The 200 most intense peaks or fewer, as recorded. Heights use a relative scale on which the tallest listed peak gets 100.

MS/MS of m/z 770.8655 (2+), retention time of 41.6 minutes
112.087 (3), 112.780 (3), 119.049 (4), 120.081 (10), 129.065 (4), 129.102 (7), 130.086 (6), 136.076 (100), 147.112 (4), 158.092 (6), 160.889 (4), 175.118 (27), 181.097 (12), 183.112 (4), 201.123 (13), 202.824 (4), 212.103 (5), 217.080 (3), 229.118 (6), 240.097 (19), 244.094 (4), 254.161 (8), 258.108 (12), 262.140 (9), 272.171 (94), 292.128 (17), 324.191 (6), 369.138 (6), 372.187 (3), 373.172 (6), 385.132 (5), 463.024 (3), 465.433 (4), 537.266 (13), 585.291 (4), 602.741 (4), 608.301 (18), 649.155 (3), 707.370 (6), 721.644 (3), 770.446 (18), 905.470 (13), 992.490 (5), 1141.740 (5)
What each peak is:
immonium Y	136.076
int(QE-H2O)	240.097
y5	608.301
b3	292.128
y4	537.266
int(TV)	201.123
y8	905.470
int(QE)	258.108
immonium F	120.081
y2	262.140
y1-H2O	129.102
y6	707.370
y3-NH3	373.172
y1-NH3	130.086
y1	147.112
b2	129.065
int(TV-H2O)	183.112
int(QD)	244.094
y3-H2O	372.187
int(ES)	217.080
Interpretation: GAYQESPTVAFQDK
Conf.: very strong
Modifications: none
Calculated monoisotopic mass: 1539.7205 Da
Mass error: -2.7 ppm
Share of listed intensity explained: 53%
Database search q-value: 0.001
Source protein: proline dehydrogenase (BG04_741, A0A0B6AD47)
Taxon: Priestia megaterium
Residues whose order the peaks leave open: G1-A2, Q4-S6, P7-T8, F11-Q12

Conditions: The origin of the sample is Priestia megaterium NBRC 15308 = ATCC 14581. Conditions of this sample: strain: NBRC 15308 (ATCC 14581). Enzyme: trypsin. Run on Q Exactive.